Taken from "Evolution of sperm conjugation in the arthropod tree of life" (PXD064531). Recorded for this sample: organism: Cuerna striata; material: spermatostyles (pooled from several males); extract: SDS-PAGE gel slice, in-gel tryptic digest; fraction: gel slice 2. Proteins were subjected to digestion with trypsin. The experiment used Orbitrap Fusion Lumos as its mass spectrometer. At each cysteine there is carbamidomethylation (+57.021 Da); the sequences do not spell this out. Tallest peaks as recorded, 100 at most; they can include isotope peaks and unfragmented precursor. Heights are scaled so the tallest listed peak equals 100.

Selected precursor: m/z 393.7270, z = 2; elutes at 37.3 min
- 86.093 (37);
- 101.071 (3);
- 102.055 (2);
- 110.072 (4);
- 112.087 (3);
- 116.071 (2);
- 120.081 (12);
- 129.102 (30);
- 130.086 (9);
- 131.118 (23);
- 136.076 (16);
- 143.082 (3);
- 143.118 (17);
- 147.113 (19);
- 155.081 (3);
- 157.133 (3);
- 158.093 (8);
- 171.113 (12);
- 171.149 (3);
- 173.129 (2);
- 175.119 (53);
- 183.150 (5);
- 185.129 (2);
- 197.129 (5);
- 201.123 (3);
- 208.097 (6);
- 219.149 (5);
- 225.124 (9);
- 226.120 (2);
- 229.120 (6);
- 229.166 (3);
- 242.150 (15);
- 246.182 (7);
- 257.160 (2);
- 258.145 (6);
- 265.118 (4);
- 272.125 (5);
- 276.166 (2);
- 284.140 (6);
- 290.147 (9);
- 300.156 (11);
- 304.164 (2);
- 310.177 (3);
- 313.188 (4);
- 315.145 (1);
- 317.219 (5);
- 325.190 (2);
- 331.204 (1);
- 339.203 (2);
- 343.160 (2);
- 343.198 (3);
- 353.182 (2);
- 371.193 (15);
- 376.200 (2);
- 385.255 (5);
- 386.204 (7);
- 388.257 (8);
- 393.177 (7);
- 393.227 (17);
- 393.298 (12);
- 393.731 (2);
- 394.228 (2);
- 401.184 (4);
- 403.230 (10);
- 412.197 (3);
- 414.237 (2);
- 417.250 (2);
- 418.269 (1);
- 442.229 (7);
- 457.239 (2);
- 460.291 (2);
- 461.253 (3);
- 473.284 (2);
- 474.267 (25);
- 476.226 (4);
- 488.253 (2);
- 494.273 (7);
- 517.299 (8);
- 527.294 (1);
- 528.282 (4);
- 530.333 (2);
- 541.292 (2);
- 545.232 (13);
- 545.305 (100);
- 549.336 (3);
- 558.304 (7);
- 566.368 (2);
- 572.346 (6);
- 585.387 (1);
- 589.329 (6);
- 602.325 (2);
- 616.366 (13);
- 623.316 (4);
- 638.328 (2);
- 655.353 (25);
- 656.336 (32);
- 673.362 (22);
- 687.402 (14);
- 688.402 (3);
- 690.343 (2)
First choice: LQAALDR
Assignment confidence: almost certain, 99%
Lower-ranked matches: none
Formula: C33H59N11O11
Bond coverage: 6 of 6
Observed mass: 785.439 Da
Order not shown by the fragments: none
Ions assigned: y1 +R at 175.119, y2 +D at 290.147, y3 +L at 403.230, y4 +A at 474.267, y5 +A at 545.305, y6 +Q at 673.362, b2 +LQ at 242.150, b3 +A at 313.188, y1-17 at 158.093, y3-17 at 386.204, y4-17 at 457.239, y5-18 at 527.294, y5-17 at 528.282, y6-18 at 655.353, y6-17 at 656.336, b2-17 at 225.124, parent^2 at 393.731, int(AA) at 143.082, int(AL-28) at 157.133, int(AL) at 185.129, int(LD-28) at 201.123, int(LD) at 229.120, int(ALD) at 300.156, int(AALD) at 371.193, immonium Q at 101.071, immonium R-17 at 112.087